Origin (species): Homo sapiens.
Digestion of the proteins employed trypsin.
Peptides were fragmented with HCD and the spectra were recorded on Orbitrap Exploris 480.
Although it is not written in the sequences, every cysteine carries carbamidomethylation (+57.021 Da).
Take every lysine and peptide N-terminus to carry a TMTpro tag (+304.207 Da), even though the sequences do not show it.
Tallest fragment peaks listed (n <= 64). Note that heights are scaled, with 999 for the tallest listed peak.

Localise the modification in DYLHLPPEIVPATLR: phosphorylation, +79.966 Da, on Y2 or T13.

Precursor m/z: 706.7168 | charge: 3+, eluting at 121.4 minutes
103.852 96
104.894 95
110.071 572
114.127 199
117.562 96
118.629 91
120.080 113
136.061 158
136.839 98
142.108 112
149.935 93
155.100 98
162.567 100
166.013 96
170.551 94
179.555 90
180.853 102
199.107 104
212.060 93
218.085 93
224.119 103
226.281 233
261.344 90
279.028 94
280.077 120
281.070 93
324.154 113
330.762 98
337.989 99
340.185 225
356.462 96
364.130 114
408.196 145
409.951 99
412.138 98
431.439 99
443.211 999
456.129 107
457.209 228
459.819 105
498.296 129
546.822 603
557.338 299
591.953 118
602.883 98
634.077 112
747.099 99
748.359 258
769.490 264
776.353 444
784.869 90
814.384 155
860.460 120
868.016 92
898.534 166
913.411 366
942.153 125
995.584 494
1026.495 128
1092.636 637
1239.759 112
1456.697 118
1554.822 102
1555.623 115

The modification must be on Y2, not on T13, to fit y10++ at 546.822, y9 at 995.584 and y10 at 1092.636. Result: site Y2, DY(ph)LHLPPEIVPATLR.

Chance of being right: 99%
Peak identities:
  557.338 y5
  769.490 y7 +IV
  898.534 y8 +E
  995.584 y9 +P
  498.296 y9++
  1092.636 y10 +P
  546.822 y10++
  776.353 b3 +DY(ph)L
  913.411 b4 +H
  457.209 b4++
  1026.495 b5 +L
  748.359 a3
  324.154 internal PPE
  340.185 internal PEI
  110.071 imm. H